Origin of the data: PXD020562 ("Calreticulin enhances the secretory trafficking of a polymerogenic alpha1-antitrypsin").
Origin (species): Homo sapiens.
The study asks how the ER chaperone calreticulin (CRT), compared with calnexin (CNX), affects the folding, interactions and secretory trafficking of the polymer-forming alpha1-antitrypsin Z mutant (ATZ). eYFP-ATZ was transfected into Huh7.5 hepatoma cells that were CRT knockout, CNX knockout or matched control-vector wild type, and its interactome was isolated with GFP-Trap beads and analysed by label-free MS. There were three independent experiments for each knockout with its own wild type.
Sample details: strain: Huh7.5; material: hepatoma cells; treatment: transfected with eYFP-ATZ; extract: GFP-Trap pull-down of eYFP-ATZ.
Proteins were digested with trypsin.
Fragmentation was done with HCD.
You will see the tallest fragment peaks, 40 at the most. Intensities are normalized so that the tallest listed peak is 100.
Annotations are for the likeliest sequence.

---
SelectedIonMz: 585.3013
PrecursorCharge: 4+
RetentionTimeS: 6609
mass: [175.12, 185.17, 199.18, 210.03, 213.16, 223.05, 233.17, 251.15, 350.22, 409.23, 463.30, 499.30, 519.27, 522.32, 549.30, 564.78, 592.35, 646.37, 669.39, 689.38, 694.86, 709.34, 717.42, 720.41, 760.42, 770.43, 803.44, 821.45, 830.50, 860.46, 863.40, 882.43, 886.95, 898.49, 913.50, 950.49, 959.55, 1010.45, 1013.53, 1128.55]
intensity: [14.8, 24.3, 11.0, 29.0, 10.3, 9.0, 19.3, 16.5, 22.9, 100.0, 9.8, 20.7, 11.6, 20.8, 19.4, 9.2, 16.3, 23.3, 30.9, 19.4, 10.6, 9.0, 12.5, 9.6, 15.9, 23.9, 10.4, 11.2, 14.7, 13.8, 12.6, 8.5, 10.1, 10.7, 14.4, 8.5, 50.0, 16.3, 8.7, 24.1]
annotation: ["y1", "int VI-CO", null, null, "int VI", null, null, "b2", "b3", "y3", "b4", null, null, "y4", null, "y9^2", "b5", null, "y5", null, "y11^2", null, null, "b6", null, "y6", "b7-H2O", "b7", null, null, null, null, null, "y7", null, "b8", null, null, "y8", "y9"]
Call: IHVIEQTEFIDDQTFLPHR
Match confidence: 99%
Alternative assignments: n/a
Chemical formula: C106H160N28O32
Calculated monoisotopic mass: 2337.1753 Da
Precursor mass error: +0.3 ppm
Share of listed intensity explained: 54%
Bond coverage: 15 of 18
Observed mass: 2337.176 Da
Order taken from the database: I1-H2, F9-I10, P17-H18